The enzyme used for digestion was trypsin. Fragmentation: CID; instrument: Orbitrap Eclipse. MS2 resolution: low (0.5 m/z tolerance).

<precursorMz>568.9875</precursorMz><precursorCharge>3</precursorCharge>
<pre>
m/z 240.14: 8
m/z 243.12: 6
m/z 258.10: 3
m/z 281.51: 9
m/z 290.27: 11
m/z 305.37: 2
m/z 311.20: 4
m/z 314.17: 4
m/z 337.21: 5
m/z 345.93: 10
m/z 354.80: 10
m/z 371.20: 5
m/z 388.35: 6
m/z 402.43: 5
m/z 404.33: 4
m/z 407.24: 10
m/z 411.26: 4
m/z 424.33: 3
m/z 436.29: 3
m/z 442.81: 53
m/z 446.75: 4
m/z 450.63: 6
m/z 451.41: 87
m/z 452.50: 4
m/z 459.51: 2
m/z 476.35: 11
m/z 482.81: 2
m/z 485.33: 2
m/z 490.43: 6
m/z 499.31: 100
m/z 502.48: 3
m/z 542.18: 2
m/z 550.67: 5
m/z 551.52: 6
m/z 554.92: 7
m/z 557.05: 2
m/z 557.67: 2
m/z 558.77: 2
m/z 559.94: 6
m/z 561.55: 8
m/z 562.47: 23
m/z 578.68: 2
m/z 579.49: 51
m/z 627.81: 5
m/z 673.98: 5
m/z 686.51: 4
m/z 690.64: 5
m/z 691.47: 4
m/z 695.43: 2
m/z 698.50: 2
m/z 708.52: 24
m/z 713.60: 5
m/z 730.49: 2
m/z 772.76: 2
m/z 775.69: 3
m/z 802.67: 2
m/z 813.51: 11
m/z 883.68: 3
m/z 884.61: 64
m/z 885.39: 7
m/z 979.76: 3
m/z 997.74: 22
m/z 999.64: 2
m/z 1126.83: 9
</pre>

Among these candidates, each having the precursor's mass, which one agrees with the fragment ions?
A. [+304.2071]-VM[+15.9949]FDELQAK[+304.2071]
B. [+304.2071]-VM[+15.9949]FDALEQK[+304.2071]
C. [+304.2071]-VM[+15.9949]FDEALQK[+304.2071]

Answer: B, [+304.2071]-VM[+15.9949]FDALEQK[+304.2071].

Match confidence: near certain, 99%
Ions assigned: 290.27 y(2)++, 354.80 y(3)++, 404.33 b(1), 407.24 b(4)++, 442.81 b(5)++, 451.41 y(1), 452.50 y(1) isotope, 490.43 b(6)-H2O++, 499.31 b(6)++, 551.52 b(2), 554.92 b(7)-H2O++, 561.55 y(2)-H2O, 562.47 y(2)-NH3, 579.49 y(2), 698.50 b(3), 708.52 y(3), 813.51 b(4), 884.61 b(5), 997.74 b(6), 1126.83 b(7)